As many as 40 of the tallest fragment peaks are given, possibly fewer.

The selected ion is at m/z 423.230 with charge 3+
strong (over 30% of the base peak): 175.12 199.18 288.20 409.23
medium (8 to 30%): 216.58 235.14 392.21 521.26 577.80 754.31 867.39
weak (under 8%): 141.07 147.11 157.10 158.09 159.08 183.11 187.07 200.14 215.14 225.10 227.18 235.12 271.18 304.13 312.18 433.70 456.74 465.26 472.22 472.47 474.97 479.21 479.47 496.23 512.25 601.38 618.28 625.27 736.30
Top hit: LLEEHRSDLR
How sure: high
Competing matches: none in contention
Modified residues: none
Molecular formula: C53H90N18O18
Calculated mass: 1266.6680 Da
Share of listed intensity explained: 58%
Cleavages seen: 6 of 9
Protein match: CD34 molecule (CD34, A0A3Q1LL53)
Taxon: Bos taurus
Assigned peaks: 288.20: y2 | 175.12: y1 | 199.18: a2 | 521.26: y8^2 | 577.80: y9^2 | 392.21: y6^2 | 496.23: int HRSD | 158.09: y1-17 | 227.18: b2 | 271.18: y2-17 | 456.74: y7^2 | 512.25: y8-18^2

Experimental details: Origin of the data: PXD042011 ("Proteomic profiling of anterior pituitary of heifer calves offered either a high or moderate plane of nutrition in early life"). The sample analysed here came from Bos taurus. Conditions of this sample: material: anterior pituitary; time: 21 weeks of age. Protease used: trypsin. Measured on Q Exactive HF (HCD).